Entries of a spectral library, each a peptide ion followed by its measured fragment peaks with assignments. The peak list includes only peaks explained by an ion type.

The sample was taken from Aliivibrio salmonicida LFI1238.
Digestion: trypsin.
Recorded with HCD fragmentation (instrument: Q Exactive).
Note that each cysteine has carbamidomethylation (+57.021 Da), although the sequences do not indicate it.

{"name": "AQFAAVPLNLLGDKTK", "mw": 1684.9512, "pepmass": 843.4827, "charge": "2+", "mz": [120.081, 129.102, 143.118, 147.113, 171.113, 183.076, 183.149, 191.118, 197.128, 200.103, 211.144, 219.113, 228.134, 242.150, 276.134, 290.150, 325.187, 330.145, 347.171, 376.255, 389.218, 401.181, 418.208, 438.271, 461.251, 472.219, 489.245, 548.304, 549.829, 551.355, 588.313, 661.387, 774.472, 888.515, 1080.641, 1081.636, 1098.651, 1197.721, 1268.757, 1339.796, 1486.861], "RelativeIntensity": [12, 15, 6, 4, 4, 21, 5, 5, 4, 67, 5, 18, 6, 5, 4, 35, 17, 12, 31, 7, 7, 22, 14, 13, 6, 5, 20, 15, 6, 5, 4, 9, 4, 6, 6, 6, 100, 15, 12, 9, 7], "ion": ["immonium F", "y1-H2O", "internal-AV-CO", "y1", "internal-AV", "b2-NH3", "internal-PL-CO", "internal-FA-CO", "internal-VP", "b2", "internal-PL", "internal-FA", "internal-LN", "internal-AAV", "internal-QF", "internal-FAA", "internal-PLN", "b3-NH3", "b3", "y3", "internal-FAAV", "b4-NH3", "b4", "internal-PLNL", "a5", "b5-NH3", "b5", "y5", "y10^2+", "internal-PLNLL", "b6", "y6", "y7", "y8", "y10-H2O", "y10-H2O 13C", "y10", "y11", "y12", "y13", "y14"]}
Match confidence: near certain, 99%